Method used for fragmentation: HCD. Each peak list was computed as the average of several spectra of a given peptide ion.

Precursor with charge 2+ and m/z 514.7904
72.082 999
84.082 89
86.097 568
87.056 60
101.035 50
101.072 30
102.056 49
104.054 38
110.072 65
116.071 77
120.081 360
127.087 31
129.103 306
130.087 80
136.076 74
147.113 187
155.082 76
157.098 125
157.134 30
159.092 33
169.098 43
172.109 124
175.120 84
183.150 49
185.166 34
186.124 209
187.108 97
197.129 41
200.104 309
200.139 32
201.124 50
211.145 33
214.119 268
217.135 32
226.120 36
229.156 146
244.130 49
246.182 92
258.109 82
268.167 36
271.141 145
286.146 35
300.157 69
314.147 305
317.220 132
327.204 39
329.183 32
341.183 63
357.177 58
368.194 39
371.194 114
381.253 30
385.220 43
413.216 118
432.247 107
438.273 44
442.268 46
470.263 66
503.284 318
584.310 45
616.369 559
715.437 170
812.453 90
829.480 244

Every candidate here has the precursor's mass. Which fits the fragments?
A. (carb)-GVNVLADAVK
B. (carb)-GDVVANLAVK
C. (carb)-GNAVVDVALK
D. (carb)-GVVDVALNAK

Select A ((carb)-GVNVLADAVK).

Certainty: almost certain, 99%
Peaks accounted for: 147.11 y1+, 246.18 y2+, 317.22 y3+, 432.25 y4+, 503.28 y5+, 616.37 y6+, 715.44 y7+, 829.48 y8+, 101.04 b1+, 200.10 b2+, 314.15 b3+, 413.22 b4+, 129.10 y1-H2O+, 130.09 y1-NH3+, 229.16 y2-NH3+, 812.45 y8-NH3+, 172.11 a2+, 385.22 a4+, 186.12 int VN-CO, 214.12 int VN, 258.11 int ADA, 300.16 int LAD, 327.20 int NVL, 357.18 int ADAV, 371.19 int LADA, 72.08 immonium V, 84.08 immonium K-NH3, 86.10 immonium L/I, 87.06 immonium N